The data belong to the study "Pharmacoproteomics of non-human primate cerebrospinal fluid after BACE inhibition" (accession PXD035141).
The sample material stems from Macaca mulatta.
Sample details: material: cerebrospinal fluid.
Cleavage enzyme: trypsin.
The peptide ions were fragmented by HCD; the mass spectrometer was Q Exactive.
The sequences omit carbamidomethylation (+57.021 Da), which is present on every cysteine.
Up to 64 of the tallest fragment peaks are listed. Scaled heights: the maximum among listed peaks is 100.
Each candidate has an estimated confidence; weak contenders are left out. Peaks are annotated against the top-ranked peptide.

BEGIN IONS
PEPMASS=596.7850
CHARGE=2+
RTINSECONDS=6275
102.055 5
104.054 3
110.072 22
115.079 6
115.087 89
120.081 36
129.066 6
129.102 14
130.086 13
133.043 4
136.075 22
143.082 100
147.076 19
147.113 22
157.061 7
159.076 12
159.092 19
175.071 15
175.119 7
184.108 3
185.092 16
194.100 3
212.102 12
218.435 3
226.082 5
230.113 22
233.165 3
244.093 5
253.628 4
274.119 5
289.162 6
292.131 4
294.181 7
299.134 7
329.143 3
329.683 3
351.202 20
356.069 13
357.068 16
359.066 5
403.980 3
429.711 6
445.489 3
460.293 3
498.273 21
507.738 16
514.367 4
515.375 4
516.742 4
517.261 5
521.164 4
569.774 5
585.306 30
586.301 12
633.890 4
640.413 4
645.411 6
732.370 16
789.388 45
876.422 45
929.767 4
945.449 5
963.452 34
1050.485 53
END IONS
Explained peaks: 115.087 a2 | 120.081 immonium F | 129.102 y1-H2O | 130.086 y1-NH3 | 143.082 b2 | 147.076 int. SS-CO | 147.113 y1 | 157.061 int. SS-H2O | 159.076 int. AS | 175.071 int. SS | 212.102 b3-H2O | 230.113 b3 | 274.119 int. SGF-H2O | 292.131 int. SGF | 294.181 y2 | 299.134 b4-H2O | 351.202 y3 | 429.711 y8-H2O++ | 498.273 y4 | 516.742 y10-H2O++ | 585.306 y5 | 732.370 y6 | 789.388 y7 | 876.422 y8 | 945.449 y9-H2O | 963.452 y9 | 1050.485 y10
First choice: AASSSGFSFGFK [confident]
PTMs: none
Molecular formula: C55H77N13O17
Intensity explained: 72%
Precursor neutral mass: 1191.555 Da
Order not shown by the fragments: none